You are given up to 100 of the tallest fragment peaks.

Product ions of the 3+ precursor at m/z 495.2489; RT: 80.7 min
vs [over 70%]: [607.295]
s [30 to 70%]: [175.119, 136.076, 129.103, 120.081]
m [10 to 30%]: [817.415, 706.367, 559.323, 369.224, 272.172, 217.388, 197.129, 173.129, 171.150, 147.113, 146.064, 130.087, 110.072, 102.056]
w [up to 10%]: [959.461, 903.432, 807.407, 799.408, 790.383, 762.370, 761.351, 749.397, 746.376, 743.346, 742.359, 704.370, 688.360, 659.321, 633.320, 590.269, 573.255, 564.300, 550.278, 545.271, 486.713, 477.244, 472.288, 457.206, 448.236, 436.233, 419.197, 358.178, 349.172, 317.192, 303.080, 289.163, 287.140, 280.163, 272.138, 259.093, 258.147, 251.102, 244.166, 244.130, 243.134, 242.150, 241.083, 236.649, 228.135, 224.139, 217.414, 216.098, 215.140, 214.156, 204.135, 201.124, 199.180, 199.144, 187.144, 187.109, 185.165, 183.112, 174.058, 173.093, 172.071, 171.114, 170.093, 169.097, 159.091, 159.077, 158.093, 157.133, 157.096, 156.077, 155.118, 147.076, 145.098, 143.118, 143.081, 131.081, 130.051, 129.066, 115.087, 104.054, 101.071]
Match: QLYSANTVGNFNR, 0.99
Modified residues: none
Calculated mass: 1482.7215 Da
Explained intensity: 37%
Backbone bonds with an ion: 8 of 12
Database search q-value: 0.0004
Organism: Homo sapiens
Precursor neutral mass: 1482.725 Da
Stretches of unproven order: Q1-L2, Y3-N6
Ion assignments: 101.07 [a1]; 120.08 [imm F]; 136.08 [imm Y]; 158.09 [y1-NH3]; 175.12 [y1]; 214.16 [a2]; 224.14 [b2-H2O]; 242.15 [b2]; 258.15 [int. TVG]; 272.14 [y2-NH3]; 289.16 [y2]; 419.20 [y3-NH3]; 436.23 [y3]; 545.27 [b5-H2O]; 550.28 [y4]; 590.27 [y5-NH3]; 607.30 [y5]; 659.32 [b6-H2O]; 706.37 [y6]; 761.35 [b7-NH3]; 790.38 [y7-NH3]; 807.41 [y7]; 903.43 [y8-H2O]

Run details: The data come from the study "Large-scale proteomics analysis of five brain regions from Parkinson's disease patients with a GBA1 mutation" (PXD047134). The sample was taken from Homo sapiens. Protease for the digest: trypsin. Instrument and fragmentation method: Q Exactive HF, HCD.